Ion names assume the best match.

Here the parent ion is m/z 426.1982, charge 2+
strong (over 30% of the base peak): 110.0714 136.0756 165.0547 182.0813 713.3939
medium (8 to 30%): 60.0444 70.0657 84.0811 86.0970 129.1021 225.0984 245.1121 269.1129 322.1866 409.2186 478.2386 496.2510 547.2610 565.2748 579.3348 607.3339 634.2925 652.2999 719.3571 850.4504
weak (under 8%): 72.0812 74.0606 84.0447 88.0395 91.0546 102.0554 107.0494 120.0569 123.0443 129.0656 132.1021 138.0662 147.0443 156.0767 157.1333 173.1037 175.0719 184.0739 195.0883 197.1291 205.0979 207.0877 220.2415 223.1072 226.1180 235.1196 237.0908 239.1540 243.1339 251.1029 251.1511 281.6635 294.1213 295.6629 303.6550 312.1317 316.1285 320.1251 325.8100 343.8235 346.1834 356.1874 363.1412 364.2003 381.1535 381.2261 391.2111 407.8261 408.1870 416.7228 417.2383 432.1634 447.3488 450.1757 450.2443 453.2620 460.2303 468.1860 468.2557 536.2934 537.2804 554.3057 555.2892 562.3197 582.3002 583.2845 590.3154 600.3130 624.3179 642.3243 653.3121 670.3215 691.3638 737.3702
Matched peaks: 182.0813 [y1+], 269.1129 [y2+], 322.1866 [b3+], 409.2186 [b4+], 496.2510 [b5+], 583.2845 [b6+], 670.3215 [b7+], 251.1029 [y2-H2O+], 391.2111 [b4-H2O+], 478.2386 [b5-H2O+], 565.2748 [b6-H2O+], 652.2999 [b7-H2O+], 157.1333 [a2+], 381.2261 [a4+], 468.2557 [a5+], 555.2892 [a6+], 642.3243 [a7+], 175.0719 [SS internal], 207.0877 [HS-H2O internal], 225.0984 [HS internal], 251.1511 [LH internal], 294.1213 [HSS-H2O internal], 312.1317 [HSS internal], 60.0444 [imm. S], 86.0970 [imm. L/I], 110.0714 [imm. H], 136.0756 [imm. Y]
Best match: ALHSSSSY
ID confidence: 98%
Elemental formula: C36H54N10O14 | Calculated mass: 850.3821 Da | Precursor error: -0.3 ppm | Intensity explained: 53% | Bond coverage: 5 of 7 | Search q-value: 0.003 | From protein: Ubiquitin-like protein 7 (UBL7, Q96S82) | Residues: 119-126 | Organism: Homo sapiens | Measured neutral mass: 850.382 Da

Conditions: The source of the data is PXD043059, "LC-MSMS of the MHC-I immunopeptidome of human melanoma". Organism: Homo sapiens. No protease was added before measurement. The instrument in this experiment was orbitrap.